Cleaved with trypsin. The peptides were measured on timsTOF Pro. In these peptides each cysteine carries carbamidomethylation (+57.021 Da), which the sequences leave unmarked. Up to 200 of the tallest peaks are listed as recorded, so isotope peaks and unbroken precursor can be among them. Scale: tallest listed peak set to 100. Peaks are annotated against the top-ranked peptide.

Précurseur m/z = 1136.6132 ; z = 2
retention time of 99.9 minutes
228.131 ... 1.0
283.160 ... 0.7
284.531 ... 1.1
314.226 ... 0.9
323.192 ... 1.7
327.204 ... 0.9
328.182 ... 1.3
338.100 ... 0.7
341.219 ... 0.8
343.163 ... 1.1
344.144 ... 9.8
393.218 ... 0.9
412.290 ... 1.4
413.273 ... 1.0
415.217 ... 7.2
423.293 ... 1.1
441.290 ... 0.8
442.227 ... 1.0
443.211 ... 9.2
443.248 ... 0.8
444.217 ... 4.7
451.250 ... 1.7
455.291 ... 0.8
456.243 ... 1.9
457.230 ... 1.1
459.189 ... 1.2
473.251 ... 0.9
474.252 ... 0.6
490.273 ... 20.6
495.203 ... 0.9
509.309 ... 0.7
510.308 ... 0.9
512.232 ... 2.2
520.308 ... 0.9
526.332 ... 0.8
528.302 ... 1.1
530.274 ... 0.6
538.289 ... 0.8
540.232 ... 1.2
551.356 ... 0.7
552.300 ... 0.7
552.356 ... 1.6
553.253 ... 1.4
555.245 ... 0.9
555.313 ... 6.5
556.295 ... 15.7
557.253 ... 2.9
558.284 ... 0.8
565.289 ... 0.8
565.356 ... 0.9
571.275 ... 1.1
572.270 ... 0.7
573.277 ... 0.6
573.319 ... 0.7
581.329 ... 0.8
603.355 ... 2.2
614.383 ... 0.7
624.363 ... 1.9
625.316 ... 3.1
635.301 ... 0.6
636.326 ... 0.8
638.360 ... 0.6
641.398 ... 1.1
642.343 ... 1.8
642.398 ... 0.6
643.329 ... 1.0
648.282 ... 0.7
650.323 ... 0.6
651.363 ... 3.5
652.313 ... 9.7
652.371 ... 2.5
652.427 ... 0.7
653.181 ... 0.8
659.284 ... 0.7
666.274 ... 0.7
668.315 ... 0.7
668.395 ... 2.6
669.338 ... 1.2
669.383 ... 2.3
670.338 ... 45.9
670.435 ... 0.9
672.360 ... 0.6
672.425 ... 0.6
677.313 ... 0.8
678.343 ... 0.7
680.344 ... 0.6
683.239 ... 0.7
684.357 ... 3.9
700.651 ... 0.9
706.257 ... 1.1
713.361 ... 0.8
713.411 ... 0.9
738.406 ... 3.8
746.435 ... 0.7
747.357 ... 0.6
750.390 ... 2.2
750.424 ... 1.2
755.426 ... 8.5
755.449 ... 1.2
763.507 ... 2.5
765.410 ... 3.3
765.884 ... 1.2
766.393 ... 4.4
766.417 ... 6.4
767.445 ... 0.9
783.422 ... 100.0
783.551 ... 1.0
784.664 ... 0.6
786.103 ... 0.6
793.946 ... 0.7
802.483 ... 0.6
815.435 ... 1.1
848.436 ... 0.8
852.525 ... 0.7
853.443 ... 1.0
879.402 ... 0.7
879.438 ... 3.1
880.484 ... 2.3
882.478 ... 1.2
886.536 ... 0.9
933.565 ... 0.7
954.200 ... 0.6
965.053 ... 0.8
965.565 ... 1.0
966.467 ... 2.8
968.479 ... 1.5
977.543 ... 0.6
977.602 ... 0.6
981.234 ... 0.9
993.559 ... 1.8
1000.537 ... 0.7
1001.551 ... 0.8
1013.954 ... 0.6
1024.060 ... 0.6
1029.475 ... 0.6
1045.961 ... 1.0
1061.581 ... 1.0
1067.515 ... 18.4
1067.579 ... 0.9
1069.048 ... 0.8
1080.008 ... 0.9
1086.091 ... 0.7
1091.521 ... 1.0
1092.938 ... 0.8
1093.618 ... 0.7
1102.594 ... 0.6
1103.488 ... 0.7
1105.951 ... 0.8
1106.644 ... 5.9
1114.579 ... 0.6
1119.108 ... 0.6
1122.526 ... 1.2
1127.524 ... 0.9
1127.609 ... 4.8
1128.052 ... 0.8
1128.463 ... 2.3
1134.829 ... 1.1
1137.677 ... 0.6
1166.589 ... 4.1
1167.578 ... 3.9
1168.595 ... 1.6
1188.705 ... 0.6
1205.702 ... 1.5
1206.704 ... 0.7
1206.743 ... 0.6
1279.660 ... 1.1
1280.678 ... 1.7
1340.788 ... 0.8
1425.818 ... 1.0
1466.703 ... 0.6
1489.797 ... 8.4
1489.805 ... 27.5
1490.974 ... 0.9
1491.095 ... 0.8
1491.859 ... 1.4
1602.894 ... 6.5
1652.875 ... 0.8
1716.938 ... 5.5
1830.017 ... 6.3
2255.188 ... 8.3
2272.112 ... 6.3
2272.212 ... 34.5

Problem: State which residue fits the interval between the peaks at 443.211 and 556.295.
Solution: Measured gap 113.084 versus residue mass 113.084: a match to leucine or isoleucine (L/I).

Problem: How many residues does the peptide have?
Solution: The peptide has 20 residues.

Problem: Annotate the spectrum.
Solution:
y3	393.22
y4	490.27
y5	603.36
y6	750.39
y7	879.44
y8	966.47
y9	1067.52
y10	1166.59
y11	1279.66
y13	1489.81
y14	1602.89
y15	1716.94
y16	1830.02
y17 2+	965.05
b3	344.14
b4	443.21
b5	556.30
b6	670.34
b7	783.42
b8	880.48
b9	993.56
b10	1106.64
b11	1205.70
y4-NH3	473.25
y7-CH4SO	815.44
b5-H2O	538.29
b7-H2O	765.41
b7-NH3	766.39
a4	415.22
a5	528.30
a6	642.34
a7	755.43
a9	965.57
prec-H2O 2+	1127.61
prec	2272.21
internal IN	228.13
internal VIN	327.20
internal INI	341.22
internal PLLV	423.29
internal DVIN	442.23
b4 isotope	444.22
b11 isotope	1206.70

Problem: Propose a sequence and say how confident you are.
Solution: {"DLDVINIPLLVTSEM[Oxidation]LPAFR": "99%"}

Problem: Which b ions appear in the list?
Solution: b3, b4, b5, b6, b7, b8, b9, b10 and b11.

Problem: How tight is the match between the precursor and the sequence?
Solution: m/z calculated: 1136.6165. Resulting error: -2.9 ppm.